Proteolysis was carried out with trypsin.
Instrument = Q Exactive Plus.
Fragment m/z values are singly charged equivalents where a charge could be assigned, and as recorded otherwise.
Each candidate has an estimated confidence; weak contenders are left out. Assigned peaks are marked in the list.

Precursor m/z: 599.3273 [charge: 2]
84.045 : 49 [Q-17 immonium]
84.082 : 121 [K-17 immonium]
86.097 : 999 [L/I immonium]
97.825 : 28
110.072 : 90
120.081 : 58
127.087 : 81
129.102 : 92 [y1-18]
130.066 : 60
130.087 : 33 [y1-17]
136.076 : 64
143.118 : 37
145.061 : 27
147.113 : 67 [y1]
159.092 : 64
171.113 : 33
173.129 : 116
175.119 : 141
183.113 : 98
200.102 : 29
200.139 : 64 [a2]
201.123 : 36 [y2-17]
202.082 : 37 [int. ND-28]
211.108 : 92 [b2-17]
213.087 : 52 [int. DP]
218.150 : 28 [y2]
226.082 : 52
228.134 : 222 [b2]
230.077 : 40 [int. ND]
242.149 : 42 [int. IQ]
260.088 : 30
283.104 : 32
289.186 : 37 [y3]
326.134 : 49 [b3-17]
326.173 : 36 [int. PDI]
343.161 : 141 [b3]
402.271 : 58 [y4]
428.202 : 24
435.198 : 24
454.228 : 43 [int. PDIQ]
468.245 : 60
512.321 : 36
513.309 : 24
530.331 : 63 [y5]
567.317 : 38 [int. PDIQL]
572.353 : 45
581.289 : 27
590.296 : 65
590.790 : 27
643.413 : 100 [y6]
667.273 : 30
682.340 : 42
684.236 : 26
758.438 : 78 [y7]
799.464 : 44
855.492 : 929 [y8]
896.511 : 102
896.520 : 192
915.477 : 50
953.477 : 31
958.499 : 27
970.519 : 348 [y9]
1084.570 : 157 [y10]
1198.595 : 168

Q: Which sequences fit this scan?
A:
- INDPDIQLAAK (secure, 99%)